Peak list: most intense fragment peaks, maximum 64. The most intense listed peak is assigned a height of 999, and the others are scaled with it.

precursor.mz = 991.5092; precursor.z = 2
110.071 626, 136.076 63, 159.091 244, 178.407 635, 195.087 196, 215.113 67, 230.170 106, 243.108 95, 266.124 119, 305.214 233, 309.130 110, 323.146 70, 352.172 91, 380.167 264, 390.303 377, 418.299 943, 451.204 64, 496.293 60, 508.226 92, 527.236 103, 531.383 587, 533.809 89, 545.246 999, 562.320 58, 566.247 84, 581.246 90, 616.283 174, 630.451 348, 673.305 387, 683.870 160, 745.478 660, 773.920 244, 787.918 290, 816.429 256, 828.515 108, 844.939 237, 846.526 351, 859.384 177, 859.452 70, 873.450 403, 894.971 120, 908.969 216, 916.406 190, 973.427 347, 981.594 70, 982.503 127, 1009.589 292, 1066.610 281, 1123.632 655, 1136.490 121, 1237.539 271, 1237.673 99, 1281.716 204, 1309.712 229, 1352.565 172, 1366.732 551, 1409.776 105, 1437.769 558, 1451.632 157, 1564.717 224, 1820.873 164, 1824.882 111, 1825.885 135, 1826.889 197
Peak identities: y6 = 545.246 | y7 = 616.283 | y8 = 673.305 | y9 = 859.384 | y10 = 916.406 | y11 = 973.427 | y12 = 1136.490 | y13 = 1237.539 | y14 = 1352.565 | y15 = 1451.632 | y16 = 1564.717 | b1 = 418.299 | b2 = 531.383 | b3 = 630.451 | b4 = 745.478 | b5 = 846.526 | b6 = 1009.589 | b7 = 1066.610 | b8 = 1123.632 | b9 = 1309.712 | b10 = 1366.732 | b11 = 1437.769 | b12 2+ = 787.918 | b13 2+ = 816.429 | b14 2+ = 844.939 | b15 2+ = 873.450 | b16 2+ = 908.969 | b5-H2O = 828.515 | a1 = 390.303 | a6 = 981.594 | a9 = 1281.716 | a11 = 1409.776 | precursor-H2O 2+ = 982.503 | int HG = 195.087 | int GGGA = 243.108 | int GAH = 266.124 | int HGGG = 309.130 | int GAHG = 323.146 | imm(H) = 110.071 | imm(Y) = 136.076 | imm(W) = 159.091 | intact tag = 305.214
Top hit: [TMTpro]-IIVDTYGGWGAHGGGAF
Est. probability: 99%
Modified residues: a TMTpro tag on the N-terminus | Calculated mass: 1981.0019 Da | Precursor error: +1.0 ppm | Matched intensity: 81% | Bonds covered: 16 of 16 | Observed mass: 1981.004 Da | Order not fixed by the main ion series: none

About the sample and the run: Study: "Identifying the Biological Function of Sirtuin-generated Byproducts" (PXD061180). The sample was taken from Homo sapiens. Sample details: strain: HCT116; material: cell lysate; extract: soluble fraction after 48-58 °C heat gradient; multiplexed treatments: water control, O-acetyl-ADP-ribose, ADP-ribose, nicotinamide, NAD, AMP (1 mM each). Enzyme: trypsin. Fragment spectra were generated by HCD and measured on Orbitrap Fusion Lumos.